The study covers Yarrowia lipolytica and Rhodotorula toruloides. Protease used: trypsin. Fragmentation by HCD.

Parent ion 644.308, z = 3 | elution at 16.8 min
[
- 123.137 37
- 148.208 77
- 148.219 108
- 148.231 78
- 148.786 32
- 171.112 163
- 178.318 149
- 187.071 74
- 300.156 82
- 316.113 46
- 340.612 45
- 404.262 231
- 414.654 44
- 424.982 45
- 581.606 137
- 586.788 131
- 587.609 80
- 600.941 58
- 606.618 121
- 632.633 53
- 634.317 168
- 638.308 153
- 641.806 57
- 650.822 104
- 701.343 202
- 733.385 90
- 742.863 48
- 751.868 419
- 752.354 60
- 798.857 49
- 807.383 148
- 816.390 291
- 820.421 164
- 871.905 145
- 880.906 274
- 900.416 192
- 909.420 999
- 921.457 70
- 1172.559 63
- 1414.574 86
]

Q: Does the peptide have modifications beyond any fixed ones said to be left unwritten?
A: No, there is none to report.

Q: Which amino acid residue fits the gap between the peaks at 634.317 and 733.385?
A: Measured gap 99.068 versus residue mass 99.068: a match to valine (V).

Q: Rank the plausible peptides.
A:
1. LGEETTQHNTSVDDTRK	99%

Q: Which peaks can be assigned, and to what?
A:
- 909.420: y16++
- 751.868: y13++
- 816.390: y14++
- 880.906: y15++
- 404.262: y3+
- 701.343: y12++
- 900.416: y16-H2O++
- 634.317: y5+
- 820.421: y7+
- 171.112: b2+
- 638.308: precursor-H2O+++
- 807.383: y14-H2O++
- 871.905: y15-H2O++
- 586.788: y10++
- 606.618: y16+++
- 650.822: y11++
- 733.385: y6+
- 300.156: b3+
- 587.609: y15+++
- 187.071: int. GE
- 921.457: y8+
- 1172.559: y10+
- 641.806: y11-H2O++
- 742.863: y13-H2O++
- 316.113: int. GEE